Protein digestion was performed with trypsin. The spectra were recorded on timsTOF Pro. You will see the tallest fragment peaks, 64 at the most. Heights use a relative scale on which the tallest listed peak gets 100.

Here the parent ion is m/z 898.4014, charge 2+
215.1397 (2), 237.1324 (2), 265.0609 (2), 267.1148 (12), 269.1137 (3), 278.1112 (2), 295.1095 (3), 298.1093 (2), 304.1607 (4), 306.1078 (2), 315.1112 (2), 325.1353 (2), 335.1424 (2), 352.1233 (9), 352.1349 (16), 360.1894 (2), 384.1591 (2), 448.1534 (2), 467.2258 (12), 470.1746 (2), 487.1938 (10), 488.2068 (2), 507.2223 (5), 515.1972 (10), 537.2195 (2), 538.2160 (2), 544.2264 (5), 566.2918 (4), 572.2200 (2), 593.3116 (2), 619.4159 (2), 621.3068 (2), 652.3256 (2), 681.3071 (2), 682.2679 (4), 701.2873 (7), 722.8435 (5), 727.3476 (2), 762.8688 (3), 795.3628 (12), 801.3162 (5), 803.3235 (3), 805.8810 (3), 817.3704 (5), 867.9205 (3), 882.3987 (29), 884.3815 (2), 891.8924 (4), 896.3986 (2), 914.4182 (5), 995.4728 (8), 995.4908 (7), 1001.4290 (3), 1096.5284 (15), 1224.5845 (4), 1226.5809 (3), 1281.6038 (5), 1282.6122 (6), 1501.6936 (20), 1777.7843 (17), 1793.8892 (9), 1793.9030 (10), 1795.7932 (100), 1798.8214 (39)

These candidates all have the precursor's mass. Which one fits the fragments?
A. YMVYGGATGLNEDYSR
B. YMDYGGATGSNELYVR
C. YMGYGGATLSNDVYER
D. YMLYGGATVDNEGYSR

Answer: C
For the b and y ions, the match counts are 3 for A, 2 for B, 19 for C and 2 for D.

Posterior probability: 0.99
Fragment assignments: a2 267.1148 | int(GYG) 278.1112 | b2 295.1095 | y2 304.1607 | b3 352.1349 | y3 467.2258 | b4 515.1972 | a5 544.2264 | y4 566.2918 | b5 572.2200 | y5 681.3071 | b7-H2O 682.2679 | y13++ 722.8435 | y6 795.3628 | b8 801.3162 | y7 882.3987 | b9-H2O 896.3986 | b9 914.4182 | y8 995.4728 | b10 1001.4290 | y9 1096.5284 | y11 1224.5845 | y12 1281.6038 | y12 13C 1282.6122 | y14 1501.6936 | precursor 1795.7932